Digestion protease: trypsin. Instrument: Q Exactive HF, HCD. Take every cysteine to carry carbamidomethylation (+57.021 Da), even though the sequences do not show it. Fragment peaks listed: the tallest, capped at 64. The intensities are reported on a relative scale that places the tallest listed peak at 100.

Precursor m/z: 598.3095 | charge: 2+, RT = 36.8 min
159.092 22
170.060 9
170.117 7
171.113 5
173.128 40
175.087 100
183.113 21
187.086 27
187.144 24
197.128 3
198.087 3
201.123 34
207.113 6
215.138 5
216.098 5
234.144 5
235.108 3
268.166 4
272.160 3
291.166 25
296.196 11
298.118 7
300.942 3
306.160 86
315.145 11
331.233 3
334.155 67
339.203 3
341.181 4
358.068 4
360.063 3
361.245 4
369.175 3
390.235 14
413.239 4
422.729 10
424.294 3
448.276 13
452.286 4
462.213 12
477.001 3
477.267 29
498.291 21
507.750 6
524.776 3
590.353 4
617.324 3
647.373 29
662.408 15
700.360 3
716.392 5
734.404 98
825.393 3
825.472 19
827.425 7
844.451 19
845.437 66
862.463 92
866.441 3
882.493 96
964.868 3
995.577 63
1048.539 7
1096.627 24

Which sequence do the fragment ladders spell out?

The precursor appears at m/z 598.3095 with charge 2+; its neutral mass is 1194.604 Da.

Start at 19.018 (water plus a proton) and follow the y series from the C-terminus:
y2 234.144: +215.126 = a mass that would fit K + S
y3 291.166: +57.022 = G
y4 390.235: +99.069 = V
y5 477.267: +87.032 = S
y6 590.353: +113.086 = L/I
y7 647.373: +57.020 = G
y8 734.404: +87.031 = S
y9 862.463: +128.059 = Q
y10 1048.539: +186.076 = W
Remaining mass between the last y ion and MH+: 147.07 = F

With a proton (1.007) as the starting point, the b ladder from the N-terminus reads:
b2 334.155: +333.148 = a mass that would fit F + W
b3 462.213: +128.058 = Q

Result: FWQSGLSVG{215.126}, incomplete where a mass is shown. Read L as L or I.

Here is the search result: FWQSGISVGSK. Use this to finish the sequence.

215.126 Da is SK, whose residues add up to 215.127.
Peptide mass: 1194.603 Da (calculated).

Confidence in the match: secure
Marked peaks: 159.092 Imm-W; 171.113 GI internal; 173.128 IS-CO internal; 183.113 IS-H2O internal; 198.087 QS-H2O internal; 201.123 IS internal; 216.098 QS internal; 234.144 y(2); 291.166 y(3); 306.160 a(2); 315.145 WQ internal; 334.155 b(2); 390.235 y(4); 422.729 y(9)-H2O++; 462.213 b(3); 477.267 y(5); 524.776 y(10)++; 590.353 y(6); 647.373 y(7); 716.392 y(8)-H2O; 734.404 y(8); 844.451 y(9)-H2O; 845.437 y(9)-NH3; 862.463 y(9); 1048.539 y(10)